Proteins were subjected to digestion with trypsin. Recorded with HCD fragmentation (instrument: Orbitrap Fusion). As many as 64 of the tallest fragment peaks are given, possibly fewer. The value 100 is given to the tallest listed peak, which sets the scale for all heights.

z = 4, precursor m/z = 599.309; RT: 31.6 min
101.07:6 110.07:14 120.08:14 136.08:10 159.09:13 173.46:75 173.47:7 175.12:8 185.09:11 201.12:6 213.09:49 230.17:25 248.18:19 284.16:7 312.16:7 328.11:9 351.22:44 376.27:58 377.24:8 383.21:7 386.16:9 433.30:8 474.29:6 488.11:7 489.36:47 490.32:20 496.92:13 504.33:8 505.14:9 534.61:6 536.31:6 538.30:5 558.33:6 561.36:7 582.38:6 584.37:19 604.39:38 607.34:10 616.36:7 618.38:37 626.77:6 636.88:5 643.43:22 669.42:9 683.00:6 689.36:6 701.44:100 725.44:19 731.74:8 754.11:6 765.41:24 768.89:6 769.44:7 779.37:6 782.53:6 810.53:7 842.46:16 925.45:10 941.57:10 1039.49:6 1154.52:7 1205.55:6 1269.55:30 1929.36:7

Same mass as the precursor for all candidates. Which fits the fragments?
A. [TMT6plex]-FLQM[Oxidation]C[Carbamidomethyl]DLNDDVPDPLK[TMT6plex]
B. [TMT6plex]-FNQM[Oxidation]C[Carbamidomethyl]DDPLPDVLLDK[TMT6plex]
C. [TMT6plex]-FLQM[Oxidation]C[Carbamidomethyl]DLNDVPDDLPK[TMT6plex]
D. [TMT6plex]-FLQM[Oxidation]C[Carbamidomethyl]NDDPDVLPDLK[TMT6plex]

[TMT6plex]-FLQM[Oxidation]C[Carbamidomethyl]NDDPDVLPDLK[TMT6plex], option D.

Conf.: 99%
Peak labels:
ion	m/z
y1	376.27
y2	489.36
y3	604.39
y4	701.44
y4^2+	351.22
b1	377.24
b2	490.32
b3	618.38
b4	765.41
b5	925.45
b6	1039.49
b7	1154.52
b8	1269.55
b8-CH4SO	1205.55
internal DP-CO	185.09
internal DP	213.09
internal PDV	312.16
internal DDP	328.11
internal C[Carbamidomethyl]NDD	505.14
immonium Q	101.07
immonium F	120.08
whole tag	230.17